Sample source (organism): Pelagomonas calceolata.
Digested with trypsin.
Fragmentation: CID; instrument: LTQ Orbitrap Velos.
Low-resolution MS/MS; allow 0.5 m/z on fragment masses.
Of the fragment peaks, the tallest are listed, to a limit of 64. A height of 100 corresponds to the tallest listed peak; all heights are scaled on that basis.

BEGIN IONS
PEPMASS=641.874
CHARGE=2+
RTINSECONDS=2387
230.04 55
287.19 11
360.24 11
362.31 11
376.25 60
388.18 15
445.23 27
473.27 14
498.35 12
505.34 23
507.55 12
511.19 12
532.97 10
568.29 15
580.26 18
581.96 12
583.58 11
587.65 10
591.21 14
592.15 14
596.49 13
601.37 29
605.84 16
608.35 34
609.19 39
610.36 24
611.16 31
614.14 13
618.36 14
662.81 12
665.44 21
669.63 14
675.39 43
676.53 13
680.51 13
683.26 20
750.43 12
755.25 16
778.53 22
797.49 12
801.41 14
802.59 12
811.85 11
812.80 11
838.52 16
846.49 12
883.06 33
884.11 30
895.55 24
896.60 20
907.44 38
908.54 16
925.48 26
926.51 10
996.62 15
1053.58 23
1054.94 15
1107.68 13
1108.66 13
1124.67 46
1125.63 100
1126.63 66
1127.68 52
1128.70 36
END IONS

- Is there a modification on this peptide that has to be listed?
  Yes, this peptide carries a TMT 6/10/11-plex tag on the N-terminus and a TMT 6/10/11-plex tag on K8.

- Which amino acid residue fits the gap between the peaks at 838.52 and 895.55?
  Gap of 57.03 observed, consistent with residue mass 57.02 for glycine (G).

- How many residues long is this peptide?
  Length: 8 residues.

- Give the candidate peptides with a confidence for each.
  (+229.16)-GTGYGLEK(+229.16)
Confidence in the match: 99%

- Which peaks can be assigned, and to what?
  376.25 y1+ +K(+229.16) | 505.34 y2+ +E | 618.36 y3+ +L | 675.39 y4+ +G | 838.52 y5+ +Y | 895.55 y6+ +G | 996.62 y7+ +T | 287.19 b1+ +(+229.16)-G | 388.18 b2+ +T | 445.23 b3+ +G | 608.35 b4+ +Y | 665.44 b5+ +G | 778.53 b6+ +L | 907.44 b7+ +E | 601.37 y3-NH3+ | 360.24 a2+ | 750.43 a6+ | 676.53 y4+ isotope | 908.54 b7+ isotope

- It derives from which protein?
  1-deoxy-D-xylulose-5-phosphate synthase (PECAL_5P18390, A0A8J2SUK2), residues 554 to 561.

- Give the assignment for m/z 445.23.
  That peak, m/z 445.23, is b3+: the first 3 residues (GTG), charge 1+.

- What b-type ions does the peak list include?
  b1, b2, b3, b4, b5, b6 and b7.

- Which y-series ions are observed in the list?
  y1, y2, y3, y4, y5, y6 and y7.